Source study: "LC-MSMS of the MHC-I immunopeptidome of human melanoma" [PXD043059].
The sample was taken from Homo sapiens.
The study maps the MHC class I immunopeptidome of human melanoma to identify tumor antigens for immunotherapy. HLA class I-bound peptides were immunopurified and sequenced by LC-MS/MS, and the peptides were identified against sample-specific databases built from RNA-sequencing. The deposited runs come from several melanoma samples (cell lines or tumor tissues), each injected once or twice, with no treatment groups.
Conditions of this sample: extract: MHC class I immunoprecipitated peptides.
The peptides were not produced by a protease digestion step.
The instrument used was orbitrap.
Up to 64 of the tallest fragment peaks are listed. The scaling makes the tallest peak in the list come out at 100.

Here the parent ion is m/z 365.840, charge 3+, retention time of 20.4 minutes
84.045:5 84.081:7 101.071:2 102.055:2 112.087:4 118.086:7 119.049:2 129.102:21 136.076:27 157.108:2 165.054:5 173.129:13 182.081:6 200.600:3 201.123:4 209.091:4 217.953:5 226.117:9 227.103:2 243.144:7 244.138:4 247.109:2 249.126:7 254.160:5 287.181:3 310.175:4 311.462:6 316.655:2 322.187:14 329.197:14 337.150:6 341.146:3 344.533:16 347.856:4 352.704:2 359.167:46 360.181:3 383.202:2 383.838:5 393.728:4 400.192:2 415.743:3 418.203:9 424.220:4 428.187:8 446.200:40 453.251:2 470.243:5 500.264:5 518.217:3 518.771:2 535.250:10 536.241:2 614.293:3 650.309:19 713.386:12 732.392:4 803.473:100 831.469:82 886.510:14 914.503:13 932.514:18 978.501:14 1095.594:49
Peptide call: RSDSPENKY
Chance of being right: 99%
Elemental formula: C45H70N14O18
Share of listed intensity explained: 29%
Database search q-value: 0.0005
Protein match: WW domain-containing adapter protein with coiled-coil (WAC, Q9BTA9)
Location: 61-69
Protein's organism: Homo sapiens
Precursor neutral mass: 1094.498 Da
Fragment annotation:
84.05  immonium E-H2O
84.08  immonium K-NH3
102.06  immonium E
112.09  immonium R-NH3
136.08  immonium Y
182.08  y1
244.14  b2
310.18  y2
316.66  y5-H2O^2+
341.15  internal PEN
359.17  b3
418.20  a4
424.22  y3
428.19  b4-H2O
446.20  b4
535.25  y4-H2O
536.24  y4-NH3
650.31  y5